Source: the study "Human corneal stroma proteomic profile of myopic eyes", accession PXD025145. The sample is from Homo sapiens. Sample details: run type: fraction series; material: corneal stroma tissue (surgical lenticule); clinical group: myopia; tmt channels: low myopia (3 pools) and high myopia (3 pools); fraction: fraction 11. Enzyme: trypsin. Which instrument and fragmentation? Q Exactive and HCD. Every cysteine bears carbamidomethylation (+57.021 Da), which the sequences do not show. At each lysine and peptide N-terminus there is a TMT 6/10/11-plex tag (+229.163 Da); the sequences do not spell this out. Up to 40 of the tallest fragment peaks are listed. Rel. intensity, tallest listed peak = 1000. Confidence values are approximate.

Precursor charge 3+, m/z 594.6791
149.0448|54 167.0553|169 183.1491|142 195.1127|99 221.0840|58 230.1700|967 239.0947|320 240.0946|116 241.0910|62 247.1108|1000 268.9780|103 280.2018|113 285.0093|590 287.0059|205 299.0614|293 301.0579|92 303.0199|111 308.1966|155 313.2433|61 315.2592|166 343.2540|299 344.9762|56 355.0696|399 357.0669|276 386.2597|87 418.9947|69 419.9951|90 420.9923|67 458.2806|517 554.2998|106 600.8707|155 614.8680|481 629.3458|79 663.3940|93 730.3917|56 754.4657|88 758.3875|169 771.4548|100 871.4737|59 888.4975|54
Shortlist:
1) LDGNEIKPPIPM: 0.99
Molecular formula: C75[13C]8H138N16[15N]2O22S
Intensity explained: 51%
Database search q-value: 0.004
Organism: Homo sapiens
Observed mass: 1781.015 Da
Peptide ends: one end was not made by the enzyme
Fragment annotation: intact tag = 230.1700, y2 = 247.1108, internal-PPI = 308.1966, a1 = 315.2592, b1 = 343.2540, b2 = 458.2806, y5 = 554.2998, b7^2 = 614.8680, b4 = 629.3458, b8^2 = 663.3940, a5 = 730.3917, b5 = 758.3875, b6 = 871.4737